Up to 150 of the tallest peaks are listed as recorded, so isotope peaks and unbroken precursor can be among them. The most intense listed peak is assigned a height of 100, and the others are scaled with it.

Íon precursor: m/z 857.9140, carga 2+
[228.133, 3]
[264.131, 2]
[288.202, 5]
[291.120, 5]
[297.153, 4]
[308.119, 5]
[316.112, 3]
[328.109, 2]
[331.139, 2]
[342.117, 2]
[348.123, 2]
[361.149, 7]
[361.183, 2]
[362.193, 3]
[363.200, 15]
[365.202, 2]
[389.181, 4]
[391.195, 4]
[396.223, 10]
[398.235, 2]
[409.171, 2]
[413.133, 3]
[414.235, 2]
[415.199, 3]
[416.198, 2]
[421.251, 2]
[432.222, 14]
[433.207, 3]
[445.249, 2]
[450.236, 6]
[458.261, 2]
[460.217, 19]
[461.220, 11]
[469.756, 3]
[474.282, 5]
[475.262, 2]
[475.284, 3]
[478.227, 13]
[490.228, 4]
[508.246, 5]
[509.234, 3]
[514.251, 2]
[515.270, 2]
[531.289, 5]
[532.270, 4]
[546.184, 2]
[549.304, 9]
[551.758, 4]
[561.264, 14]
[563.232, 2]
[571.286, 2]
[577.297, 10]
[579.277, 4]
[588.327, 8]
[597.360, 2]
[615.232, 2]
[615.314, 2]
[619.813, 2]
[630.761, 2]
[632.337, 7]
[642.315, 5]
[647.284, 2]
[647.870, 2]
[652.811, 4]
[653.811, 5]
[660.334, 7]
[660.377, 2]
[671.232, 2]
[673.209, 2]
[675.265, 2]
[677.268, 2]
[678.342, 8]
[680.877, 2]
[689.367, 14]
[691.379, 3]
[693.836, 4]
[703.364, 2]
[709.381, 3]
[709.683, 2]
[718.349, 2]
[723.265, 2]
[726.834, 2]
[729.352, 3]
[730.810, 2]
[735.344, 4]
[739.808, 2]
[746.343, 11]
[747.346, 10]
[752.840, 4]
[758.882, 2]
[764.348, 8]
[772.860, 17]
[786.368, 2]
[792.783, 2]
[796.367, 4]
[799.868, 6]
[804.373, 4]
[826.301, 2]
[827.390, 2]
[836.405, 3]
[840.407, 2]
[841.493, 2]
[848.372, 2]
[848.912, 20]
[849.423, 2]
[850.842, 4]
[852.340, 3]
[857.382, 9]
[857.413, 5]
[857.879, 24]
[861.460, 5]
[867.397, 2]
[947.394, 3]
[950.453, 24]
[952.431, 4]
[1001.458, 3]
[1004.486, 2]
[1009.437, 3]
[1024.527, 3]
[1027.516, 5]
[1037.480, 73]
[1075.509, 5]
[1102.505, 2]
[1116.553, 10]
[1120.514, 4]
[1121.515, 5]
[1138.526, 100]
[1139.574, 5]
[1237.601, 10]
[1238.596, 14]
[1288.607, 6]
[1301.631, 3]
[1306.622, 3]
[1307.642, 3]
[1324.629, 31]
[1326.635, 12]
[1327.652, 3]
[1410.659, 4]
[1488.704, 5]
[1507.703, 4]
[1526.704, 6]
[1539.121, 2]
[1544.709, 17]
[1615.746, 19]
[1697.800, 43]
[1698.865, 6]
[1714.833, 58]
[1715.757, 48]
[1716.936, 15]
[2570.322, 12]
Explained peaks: y2 = 288.202, y3 = 474.282, y4 = 588.327, y5 = 689.367, y7 = 950.453, y8 = 1037.480, y9 = 1138.526, y10 = 1237.601, y11 = 1324.629, y13 = 1544.709, y13^2+ = 772.860, y14 = 1615.746, b3 = 228.133, b4 = 391.195, b5 = 478.227, b6 = 577.297, b7 = 678.342, y9-H2O = 1120.514, y9-NH3 = 1121.515, y11-H2O = 1306.622, y11-H2O^2+ = 653.811, y12-H2O^2+ = 735.344, y13-H2O = 1526.704, y13-NH3^2+ = 764.348, y14-NH3^2+ = 799.868, b5-H2O = 460.217, b7-H2O = 660.334, a4 = 363.200, a5 = 450.236, a6 = 549.304, parent-H2O^2+ = 848.912, b5-H2O isotope = 461.220, y10 isotope = 1238.596
Match: VAGYSVTSTC[Carbamidomethyl]TNWIR
Confidence in the match: confident, 99%
Chemical formula: C74H115N21O24S; Calculated mass: 1713.8145 Da; Mass error: -0.6 ppm; Observed mass: 1713.813 Da; Order not shown by the fragments: T9-C10, I14-R15

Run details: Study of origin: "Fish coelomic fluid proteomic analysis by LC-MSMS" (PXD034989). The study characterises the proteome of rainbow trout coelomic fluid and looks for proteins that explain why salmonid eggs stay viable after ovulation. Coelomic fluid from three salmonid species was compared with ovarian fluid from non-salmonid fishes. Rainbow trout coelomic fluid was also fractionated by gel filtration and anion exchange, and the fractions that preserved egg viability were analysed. The peptides result from digestion with trypsin. Tandem mass spectra were obtained on timsTOF Pro.